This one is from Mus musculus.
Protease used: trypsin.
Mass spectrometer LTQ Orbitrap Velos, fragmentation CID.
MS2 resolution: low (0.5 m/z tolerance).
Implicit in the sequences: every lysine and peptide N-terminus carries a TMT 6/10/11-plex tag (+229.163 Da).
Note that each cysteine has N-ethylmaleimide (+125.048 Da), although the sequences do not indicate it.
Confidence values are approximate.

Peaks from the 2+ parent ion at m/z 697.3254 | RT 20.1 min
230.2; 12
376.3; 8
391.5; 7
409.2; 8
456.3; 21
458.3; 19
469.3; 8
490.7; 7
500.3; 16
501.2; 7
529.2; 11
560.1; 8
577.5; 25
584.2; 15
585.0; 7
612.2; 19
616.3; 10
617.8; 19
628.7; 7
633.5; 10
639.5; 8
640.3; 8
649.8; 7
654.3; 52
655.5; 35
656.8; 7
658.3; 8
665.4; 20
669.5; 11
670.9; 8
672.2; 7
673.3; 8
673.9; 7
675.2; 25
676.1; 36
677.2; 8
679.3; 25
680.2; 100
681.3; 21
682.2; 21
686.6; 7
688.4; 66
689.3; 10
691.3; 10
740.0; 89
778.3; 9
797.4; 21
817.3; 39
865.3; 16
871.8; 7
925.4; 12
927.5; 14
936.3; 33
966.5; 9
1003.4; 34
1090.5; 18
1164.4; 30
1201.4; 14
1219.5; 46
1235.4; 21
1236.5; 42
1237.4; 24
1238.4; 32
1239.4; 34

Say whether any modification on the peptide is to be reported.
No modification to report.

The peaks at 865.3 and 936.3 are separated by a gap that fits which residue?
The step is 71.0; alanine (A) has residue mass 71.0 and matches it.

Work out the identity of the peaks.
458.3 (b1+), 529.2 (b2+), 560.1 (y4-NH3+), 616.3 (b3+), 673.3 (y5-H2O+), 688.4 (precursor-H2O++), 691.3 (y5+), 778.3 (y6+), 817.3 (b5+), 865.3 (y7+), 936.3 (y8+), 1003.4 (b6+), 1090.5 (b7+), 1201.4 (b8-H2O+), 1219.5 (b8+)

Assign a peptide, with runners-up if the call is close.
CASSNWSER (firm)

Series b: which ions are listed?
b1, b2, b3, b5, b6, b7 and b8.

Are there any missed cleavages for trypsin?
Zero.

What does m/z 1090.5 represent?
m/z 1090.5 is b7+: the first 7 residues (CASSNWS), charge 1+.